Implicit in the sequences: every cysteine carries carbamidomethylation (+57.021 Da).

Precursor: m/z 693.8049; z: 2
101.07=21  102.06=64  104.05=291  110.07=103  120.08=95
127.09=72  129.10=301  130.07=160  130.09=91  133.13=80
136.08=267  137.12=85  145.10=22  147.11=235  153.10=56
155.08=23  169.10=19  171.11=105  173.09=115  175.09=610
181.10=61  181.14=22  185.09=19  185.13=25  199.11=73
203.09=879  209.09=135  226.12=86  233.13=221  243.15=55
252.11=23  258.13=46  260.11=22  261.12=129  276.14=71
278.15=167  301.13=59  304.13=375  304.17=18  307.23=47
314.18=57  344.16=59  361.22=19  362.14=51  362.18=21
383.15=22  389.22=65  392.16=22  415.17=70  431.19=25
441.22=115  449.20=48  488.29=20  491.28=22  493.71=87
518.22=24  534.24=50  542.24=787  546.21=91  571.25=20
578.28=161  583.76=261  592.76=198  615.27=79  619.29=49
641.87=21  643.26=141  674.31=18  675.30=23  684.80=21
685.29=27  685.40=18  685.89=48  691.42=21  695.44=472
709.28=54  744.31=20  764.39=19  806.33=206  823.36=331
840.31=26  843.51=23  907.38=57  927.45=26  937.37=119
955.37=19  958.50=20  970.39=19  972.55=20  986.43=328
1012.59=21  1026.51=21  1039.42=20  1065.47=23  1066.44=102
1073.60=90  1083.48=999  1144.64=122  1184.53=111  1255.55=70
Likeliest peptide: MATPYMNHYMK, confident
Mods: none; Monoisotopic mass: 1385.5930 Da; Precursor error: +1.6 ppm; Matched intensity: 71%; Cleavages seen: 9 of 10; Taxon: Homo sapiens; Measured neutral mass: 1385.595 Da; Order taken from the database: M6-N7
Fragment assignments:
y1: 147.11
y2: 278.15
y3: 441.22
y4: 578.28
y6: 823.36
y7: 986.43
y7++: 493.71
y8: 1083.48
y8++: 542.24
y9: 1184.53
y9++: 592.76
y10: 1255.55
b2: 203.09
b3: 304.13
y1-H2O: 129.10
y1-NH3: 130.09
y2-NH3: 261.12
y5-NH3: 675.30
y6-NH3: 806.33
y8-NH3: 1066.44
y9-H2O++: 583.76
a2: 175.09
a3: 276.14
p-H2O++: 684.80
p-NH3++: 685.29
AT-CO internal: 145.10
AT-H2O internal: 155.08
TP-CO internal: 171.11
AT internal: 173.09
TP-H2O internal: 181.10
TP internal: 199.11
NH internal: 252.11
HY internal: 301.13
MNH internal: 383.15
PYM internal: 392.16
NHY internal: 415.17
YMNH internal: 546.21
PYMNH internal: 643.26
imm(M): 104.05
imm(H): 110.07
imm(Y): 136.08

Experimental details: This one is from Homo sapiens. Protease for the digest: trypsin. MS/MS fragmentation: HCD.